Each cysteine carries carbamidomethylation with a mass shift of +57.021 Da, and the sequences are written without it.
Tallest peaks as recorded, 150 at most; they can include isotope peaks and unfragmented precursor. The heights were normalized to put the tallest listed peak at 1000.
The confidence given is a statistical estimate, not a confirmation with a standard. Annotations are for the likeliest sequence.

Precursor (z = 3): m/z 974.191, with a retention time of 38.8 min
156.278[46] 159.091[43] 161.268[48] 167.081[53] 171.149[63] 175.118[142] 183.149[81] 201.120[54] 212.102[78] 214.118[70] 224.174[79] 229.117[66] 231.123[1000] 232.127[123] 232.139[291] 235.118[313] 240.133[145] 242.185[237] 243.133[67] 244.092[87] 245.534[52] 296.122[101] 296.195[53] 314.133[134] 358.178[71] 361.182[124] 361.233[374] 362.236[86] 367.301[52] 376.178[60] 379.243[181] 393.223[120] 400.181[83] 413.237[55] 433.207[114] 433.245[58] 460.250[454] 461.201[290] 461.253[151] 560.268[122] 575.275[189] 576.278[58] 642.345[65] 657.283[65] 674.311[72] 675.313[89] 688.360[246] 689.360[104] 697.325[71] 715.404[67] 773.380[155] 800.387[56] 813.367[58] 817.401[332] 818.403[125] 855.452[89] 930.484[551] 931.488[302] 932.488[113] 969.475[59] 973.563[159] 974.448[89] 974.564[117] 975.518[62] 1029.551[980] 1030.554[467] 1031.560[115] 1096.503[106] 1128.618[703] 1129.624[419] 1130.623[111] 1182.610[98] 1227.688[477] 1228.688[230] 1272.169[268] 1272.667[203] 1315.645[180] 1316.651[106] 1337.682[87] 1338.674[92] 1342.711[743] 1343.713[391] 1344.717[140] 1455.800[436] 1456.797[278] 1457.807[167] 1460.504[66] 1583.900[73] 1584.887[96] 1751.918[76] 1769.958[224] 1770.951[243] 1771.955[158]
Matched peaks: y1 = 175.118 | internal LD-CO = 201.120 | internal VN = 214.118 | b2-H2O = 224.174 | internal LD = 229.117 | y2 = 232.139 | internal HP = 235.118 | b2 = 242.185 | internal LE = 243.133 | internal PSE-H2O = 296.122 | internal PSE = 314.133 | y3 = 361.182 | b3-H2O = 361.233 | b3-H2O iso1 = 362.236 | b3 = 379.243 | internal NVGE = 400.181 | internal DVVV = 413.237 | y4 = 460.250 | internal PSEF = 461.201 | y4 iso1 = 461.253 | internal PSEFV = 560.268 | y5 = 575.275 | y5 iso1 = 576.278 | internal PSEFVN = 674.311 | y6 = 688.360 | y6 iso1 = 689.360 | y7 = 817.401 | y7 iso1 = 818.403 | y8 = 930.484 | y8 iso1 = 931.488 | y8 iso2 = 932.488 | y9 = 1029.551 | y9 iso1 = 1030.554 | y9 iso2 = 1031.560 | y10 = 1128.618 | y10 iso1 = 1129.624 | y10 iso2 = 1130.623 | y11 = 1227.688 | y11 iso1 = 1228.688 | b12 = 1337.682 | b12 iso1 = 1338.674 | y12 = 1342.711 | y12 iso1 = 1343.713 | y12 iso2 = 1344.717 | y13 = 1455.800 | y13 iso1 = 1456.797 | y13 iso2 = 1457.807 | y14 = 1583.900 | y16 = 1769.958 | y16 iso1 = 1770.951 | y16 iso2 = 1771.955
Suggested sequence: IKHPSEFVNVGEKLDVVVLELDVEGR (prob. 99%)
Formula: C131H214N34O41; Monoisotopic mass: 2919.5706 Da; Cleavages seen: 17 of 25; From protein: 30S ribosomal protein S1 (rpsA, A5FG81); Location: 427-452; Observed mass: 2919.551 Da; Residues whose order the peaks leave open: I1-K2, P4-V10, G11-E12

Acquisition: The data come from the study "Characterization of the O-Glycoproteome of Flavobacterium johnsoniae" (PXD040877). organism=Flavobacterium johnsoniae UW101. Recorded for this sample: strain: UW101; material: soluble fraction; extract: SDS-PAGE gel bands, trypsin digest. Proteolytic enzyme: trypsin. Which instrument? Orbitrap Fusion Lumos.